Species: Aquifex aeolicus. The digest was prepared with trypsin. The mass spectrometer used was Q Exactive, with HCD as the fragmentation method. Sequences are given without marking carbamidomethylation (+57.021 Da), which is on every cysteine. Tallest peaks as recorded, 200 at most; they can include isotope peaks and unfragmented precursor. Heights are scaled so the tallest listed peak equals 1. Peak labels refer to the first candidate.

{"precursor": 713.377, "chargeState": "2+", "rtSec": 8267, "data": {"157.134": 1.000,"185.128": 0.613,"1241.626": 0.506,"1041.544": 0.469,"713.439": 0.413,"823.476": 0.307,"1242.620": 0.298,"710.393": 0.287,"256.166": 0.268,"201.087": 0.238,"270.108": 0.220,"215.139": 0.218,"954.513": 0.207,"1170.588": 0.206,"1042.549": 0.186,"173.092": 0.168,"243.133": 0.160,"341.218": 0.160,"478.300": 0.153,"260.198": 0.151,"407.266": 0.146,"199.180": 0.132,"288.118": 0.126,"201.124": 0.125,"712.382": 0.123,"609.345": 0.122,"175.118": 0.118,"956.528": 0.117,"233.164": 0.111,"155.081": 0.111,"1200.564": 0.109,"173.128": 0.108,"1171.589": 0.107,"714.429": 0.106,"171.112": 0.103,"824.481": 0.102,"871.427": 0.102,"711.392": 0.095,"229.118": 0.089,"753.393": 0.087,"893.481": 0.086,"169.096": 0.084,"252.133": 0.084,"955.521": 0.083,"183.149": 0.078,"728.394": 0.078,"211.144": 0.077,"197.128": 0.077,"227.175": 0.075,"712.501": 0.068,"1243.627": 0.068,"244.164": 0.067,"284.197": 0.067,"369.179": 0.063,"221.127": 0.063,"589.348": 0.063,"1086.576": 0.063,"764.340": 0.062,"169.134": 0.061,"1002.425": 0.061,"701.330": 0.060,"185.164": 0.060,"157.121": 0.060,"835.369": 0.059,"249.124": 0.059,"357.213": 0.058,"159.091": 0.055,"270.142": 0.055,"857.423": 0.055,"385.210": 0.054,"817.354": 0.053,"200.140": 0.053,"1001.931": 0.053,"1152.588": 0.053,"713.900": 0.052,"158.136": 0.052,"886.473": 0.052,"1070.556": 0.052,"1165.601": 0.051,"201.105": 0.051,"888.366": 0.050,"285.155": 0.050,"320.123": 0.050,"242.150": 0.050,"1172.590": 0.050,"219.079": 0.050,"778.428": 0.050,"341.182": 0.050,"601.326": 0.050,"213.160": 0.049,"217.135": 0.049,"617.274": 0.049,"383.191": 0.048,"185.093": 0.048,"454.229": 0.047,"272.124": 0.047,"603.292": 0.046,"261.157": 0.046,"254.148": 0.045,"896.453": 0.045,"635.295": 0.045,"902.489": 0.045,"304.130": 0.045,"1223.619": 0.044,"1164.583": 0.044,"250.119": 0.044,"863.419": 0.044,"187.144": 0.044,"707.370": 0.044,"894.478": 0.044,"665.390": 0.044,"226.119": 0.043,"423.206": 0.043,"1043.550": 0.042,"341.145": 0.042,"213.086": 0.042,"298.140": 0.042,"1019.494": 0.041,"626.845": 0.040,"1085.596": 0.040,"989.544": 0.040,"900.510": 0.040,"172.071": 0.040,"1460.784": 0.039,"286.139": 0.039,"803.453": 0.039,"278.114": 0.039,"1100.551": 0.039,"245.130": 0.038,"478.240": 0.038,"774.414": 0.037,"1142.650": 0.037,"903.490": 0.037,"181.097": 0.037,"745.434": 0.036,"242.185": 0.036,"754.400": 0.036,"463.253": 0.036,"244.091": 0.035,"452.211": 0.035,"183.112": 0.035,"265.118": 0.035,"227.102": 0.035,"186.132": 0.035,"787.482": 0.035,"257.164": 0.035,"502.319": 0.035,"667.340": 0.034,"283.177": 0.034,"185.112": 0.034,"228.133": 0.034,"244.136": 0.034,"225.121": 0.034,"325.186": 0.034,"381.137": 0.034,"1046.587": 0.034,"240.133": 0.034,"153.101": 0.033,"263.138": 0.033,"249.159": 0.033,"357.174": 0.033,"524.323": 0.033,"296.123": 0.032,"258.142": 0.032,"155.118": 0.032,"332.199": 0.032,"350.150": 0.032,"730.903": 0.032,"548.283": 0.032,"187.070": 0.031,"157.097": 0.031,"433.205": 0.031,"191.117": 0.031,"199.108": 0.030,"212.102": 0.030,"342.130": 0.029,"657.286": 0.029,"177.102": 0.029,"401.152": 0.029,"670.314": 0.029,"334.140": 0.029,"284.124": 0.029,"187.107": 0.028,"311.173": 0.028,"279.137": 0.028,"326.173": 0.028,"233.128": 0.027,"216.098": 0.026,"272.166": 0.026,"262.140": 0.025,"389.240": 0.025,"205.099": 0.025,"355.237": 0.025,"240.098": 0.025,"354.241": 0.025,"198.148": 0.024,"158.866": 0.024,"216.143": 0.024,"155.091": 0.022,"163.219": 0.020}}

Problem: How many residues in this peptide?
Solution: Residues: 13.

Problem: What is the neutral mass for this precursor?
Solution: 1424.739 Da. Working: subtract the proton mass 1.00728 from the m/z, then multiply by 2.

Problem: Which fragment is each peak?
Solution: y_2 at 260.20 | y_3 at 407.27 | y_4 at 478.30 | y_5 at 609.35 | y_6 at 710.39 | y_7 at 823.48 | y_8 at 954.51 | y_9 at 1041.54 | y_10 at 1170.59 | y_11 at 1241.63 | b_2 at 185.13 | b_3 at 256.17 | b_4 at 385.21 | b_10 at 1019.49 | y_2-H2O at 242.19 | y_10-H2O at 1152.59 | y_11-H2O at 1223.62 | b_5-H2O at 454.23 | a_2 at 157.13 | a_4 at 357.21 | int(AE-CO) at 173.09 | int(LT-CO) at 187.14 | int(LT-H2O) at 197.13 | int(AE) at 201.09 | int(LT) at 215.14 | int(ML-CO) at 217.14 | int(SM) at 219.08 | int(ML) at 245.13 | int(AES-H2O) at 270.11 | int(AES) at 288.12 | int(TMA) at 304.13 | int(AFL) at 332.20 | a_2 M+1 at 158.14 | b_2 M+1 at 186.13 | int(LT) M+1 at 216.14 | y_6 M+1 at 711.39 | y_7 M+1 at 824.48 | y_8 M+1 at 955.52 | y_9 M+1 at 1042.55 | y_9 M+2 at 1043.55 | y_10 M+1 at 1171.59 | y_10 M+2 at 1172.59 | y_11 M+1 at 1242.62 | y_11 M+2 at 1243.63

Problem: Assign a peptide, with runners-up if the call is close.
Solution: AIAESMLTMAFLK 0.99

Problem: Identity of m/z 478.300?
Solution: The annotation at m/z 478.300 is y_4, which stands for the last 4 residues (AFLK), charge 1+.

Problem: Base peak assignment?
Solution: At m/z 157.134 the ion is a_2, which denotes the first 2 residues (AI), charge 1+, minus CO.

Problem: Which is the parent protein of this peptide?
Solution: Acetyl-coenzyme A carboxylase carboxyl transferase subunit alpha (accA, O67260), residues 180 to 192.